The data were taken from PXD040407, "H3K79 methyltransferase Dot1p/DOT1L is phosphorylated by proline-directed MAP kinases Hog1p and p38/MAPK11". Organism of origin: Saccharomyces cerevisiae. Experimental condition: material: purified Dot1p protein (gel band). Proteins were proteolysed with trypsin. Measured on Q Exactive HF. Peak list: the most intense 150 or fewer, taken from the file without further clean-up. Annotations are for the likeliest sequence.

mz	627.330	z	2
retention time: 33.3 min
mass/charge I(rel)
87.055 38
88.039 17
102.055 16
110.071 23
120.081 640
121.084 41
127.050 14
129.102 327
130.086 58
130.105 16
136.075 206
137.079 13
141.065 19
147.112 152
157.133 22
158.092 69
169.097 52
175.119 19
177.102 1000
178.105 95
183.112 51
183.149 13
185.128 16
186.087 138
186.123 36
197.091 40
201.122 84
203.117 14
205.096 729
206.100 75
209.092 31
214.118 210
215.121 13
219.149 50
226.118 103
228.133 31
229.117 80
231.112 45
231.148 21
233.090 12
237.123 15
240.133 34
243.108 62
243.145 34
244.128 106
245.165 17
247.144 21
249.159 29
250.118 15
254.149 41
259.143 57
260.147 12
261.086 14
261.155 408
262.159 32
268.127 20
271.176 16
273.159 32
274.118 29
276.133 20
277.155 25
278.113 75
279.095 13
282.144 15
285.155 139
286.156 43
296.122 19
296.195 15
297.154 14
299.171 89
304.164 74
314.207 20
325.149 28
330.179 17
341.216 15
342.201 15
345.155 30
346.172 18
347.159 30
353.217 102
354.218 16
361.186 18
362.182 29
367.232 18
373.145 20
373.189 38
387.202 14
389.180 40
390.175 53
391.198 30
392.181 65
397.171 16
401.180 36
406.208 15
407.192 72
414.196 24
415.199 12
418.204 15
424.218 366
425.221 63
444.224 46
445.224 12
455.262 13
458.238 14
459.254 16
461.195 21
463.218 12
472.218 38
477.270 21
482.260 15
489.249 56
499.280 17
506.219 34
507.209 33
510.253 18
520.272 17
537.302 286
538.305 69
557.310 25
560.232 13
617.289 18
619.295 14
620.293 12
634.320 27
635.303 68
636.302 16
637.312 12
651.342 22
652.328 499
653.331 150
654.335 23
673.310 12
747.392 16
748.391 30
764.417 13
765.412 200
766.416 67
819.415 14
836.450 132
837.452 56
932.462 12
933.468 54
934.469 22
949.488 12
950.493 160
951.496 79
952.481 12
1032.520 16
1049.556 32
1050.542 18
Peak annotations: 87.055: imm(N) | 120.081: imm(F) | 121.084: imm(F) 13C | 129.102: y1-H2O | 130.086: y1-NH3 | 130.105: y1-H2O 13C | 136.075: imm(Y) | 137.079: imm(Y) 13C | 147.112: y1 | 157.133: int AI-CO | 158.092: int NA-CO | 177.102: a2 | 178.105: a2 13C | 185.128: int AI | 186.087: int NA | 186.123: int VN-CO | 201.122: int IN[+0.9840]-CO | 205.096: b2 | 206.100: b2 13C | 214.118: int VN | 215.121: int VN 13C | 219.149: int FV-CO | 229.117: int IN[+0.9840] | 243.145: y2-H2O | 244.128: y2-NH3 | 247.144: int FV | 249.159: int LY-CO | 250.118: int YN-CO | 261.155: y2 | 262.159: y2 13C | 277.155: int LY | 278.113: int YN | 285.155: int VNA | 286.156: int VNA 13C | 299.171: int NAI | 304.164: b3 | 342.201: int IN[+0.9840]L | 361.186: int FVN | 391.198: int LYN | 392.181: int N[+0.9840]LY | 401.180: b4-NH3 | 406.208: y3-H2O | 407.192: y3-NH3 | 414.196: int NAIN[+0.9840] | 415.199: int NAIN[+0.9840] 13C | 418.204: b4 | 424.218: y3 | 425.221: y3 13C | 472.218: b5-NH3 | 489.249: b5 | 520.272: y4-NH3 | 537.302: y4 | 538.305: y4 13C | 635.303: y5-NH3 | 636.302: y5-NH3 13C | 637.312: y5-NH3 13C2 | 652.328: y5 | 653.331: y5 13C | 654.335: y5 13C2 | 748.391: y6-NH3 | 765.412: y6 | 766.416: y6 13C | 819.415: y7-NH3 | 836.450: y7 | 837.452: y7 13C | 933.468: y8-NH3 | 934.469: y8-NH3 13C | 950.493: y8 | 951.496: y8 13C | 1049.556: y9
Proposed sequence: GFVNAIN[+0.9840]LYNK
Assignment confidence: 0.99
Modified residues: deamidation on N7
Molecular formula: C58H88N14O17
Share of listed intensity explained: 80%
Source protein: Histone-lysine N-methyltransferase, H3 lysine-79 specific (DOT1, Q04089)
Residues: 307-317
Taxon: Saccharomyces cerevisiae